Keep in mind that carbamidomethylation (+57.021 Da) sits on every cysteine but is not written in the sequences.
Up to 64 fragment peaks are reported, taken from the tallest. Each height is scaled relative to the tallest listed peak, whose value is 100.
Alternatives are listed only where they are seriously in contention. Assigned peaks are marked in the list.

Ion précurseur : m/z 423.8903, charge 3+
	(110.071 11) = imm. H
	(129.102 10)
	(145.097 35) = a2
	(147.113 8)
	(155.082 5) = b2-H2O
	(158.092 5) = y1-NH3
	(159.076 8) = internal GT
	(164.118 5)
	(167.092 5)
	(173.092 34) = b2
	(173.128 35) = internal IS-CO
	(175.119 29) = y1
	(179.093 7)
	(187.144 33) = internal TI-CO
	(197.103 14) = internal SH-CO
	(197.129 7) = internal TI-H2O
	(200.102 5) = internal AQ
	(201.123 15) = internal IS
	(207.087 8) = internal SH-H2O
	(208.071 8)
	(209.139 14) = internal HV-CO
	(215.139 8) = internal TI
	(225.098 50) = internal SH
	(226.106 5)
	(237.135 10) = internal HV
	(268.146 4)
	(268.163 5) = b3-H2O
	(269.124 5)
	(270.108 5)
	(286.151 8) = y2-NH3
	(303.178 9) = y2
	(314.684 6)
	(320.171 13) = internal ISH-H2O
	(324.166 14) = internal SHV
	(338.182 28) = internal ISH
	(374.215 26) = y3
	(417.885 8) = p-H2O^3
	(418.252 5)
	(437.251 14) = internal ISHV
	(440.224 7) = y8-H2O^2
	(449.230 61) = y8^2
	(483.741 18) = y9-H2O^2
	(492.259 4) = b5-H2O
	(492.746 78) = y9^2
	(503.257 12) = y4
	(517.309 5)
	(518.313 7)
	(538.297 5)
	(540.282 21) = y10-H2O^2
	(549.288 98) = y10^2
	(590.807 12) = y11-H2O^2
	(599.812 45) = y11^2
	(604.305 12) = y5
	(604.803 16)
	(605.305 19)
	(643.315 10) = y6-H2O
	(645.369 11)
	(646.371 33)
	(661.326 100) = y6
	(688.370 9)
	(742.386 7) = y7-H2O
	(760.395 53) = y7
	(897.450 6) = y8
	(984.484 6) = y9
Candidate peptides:
* ATISHVGTEAQR [confident]
PTMs: none; Theoretical neutral mass: 1268.6473 Da; Error: +1.4 ppm; Bonds covered: 11 of 11; Measured neutral mass: 1268.649 Da; Peptide ends: one end was not made by the enzyme; Order not shown by the fragments: none

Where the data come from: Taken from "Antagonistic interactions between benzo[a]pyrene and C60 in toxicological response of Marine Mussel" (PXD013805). The sample is from Mytilus galloprovincialis. Proteins were subjected to digestion with trypsin. Instrument of acquisition: LTQ Orbitrap Velos.